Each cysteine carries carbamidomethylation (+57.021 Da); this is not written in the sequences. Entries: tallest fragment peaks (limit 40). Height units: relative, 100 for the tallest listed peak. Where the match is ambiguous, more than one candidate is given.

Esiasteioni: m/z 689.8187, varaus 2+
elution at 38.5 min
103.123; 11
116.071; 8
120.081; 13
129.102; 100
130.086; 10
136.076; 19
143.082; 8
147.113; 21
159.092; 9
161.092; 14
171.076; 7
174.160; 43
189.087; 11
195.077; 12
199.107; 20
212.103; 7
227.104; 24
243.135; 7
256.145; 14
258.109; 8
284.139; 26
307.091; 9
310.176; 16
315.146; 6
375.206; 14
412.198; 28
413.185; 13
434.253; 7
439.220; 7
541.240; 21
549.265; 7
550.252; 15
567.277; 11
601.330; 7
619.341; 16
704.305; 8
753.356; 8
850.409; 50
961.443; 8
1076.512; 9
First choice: TSNPEPWQEYK [99%]
Modified residues: none | Molecular formula: C62H87N15O21 | Calculated mass: 1377.6201 Da | Mass error: +2.0 ppm | Matched intensity: 60% | Cleavages seen: 8 of 10 | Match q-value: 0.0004 | Source protein: GEO09626p1 (ND-MLRQ, Q8SYJ2) | Residues: 48-58 | Species: Drosophila melanogaster
Assigned peaks: y1-H2O (129.10) | y1-NH3 (130.09) | immonium Y (136.08) | y1 (147.11) | immonium W (159.09) | a2 (161.09) | b2-H2O (171.08) | b2 (189.09) | y2 (310.18) | internal PWQ (412.20) | internal EPW (413.19) | y3 (439.22) | internal EPWQ (541.24) | y4-H2O (549.27) | y4-NH3 (550.25) | y4 (567.28) | internal PWQEY (704.31) | y5 (753.36) | y6 (850.41) | y7-H2O (961.44) | y8 (1076.51)

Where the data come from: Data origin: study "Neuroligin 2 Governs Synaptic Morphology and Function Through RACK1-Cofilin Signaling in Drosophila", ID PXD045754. Sample: Drosophila melanogaster. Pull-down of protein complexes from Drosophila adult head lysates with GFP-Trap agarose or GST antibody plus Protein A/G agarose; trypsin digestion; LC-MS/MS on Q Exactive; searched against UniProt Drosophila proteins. Conditions of this sample: extract: affinity pull-down. Protein digestion was performed with trypsin. These are HCD spectra acquired on Q Exactive.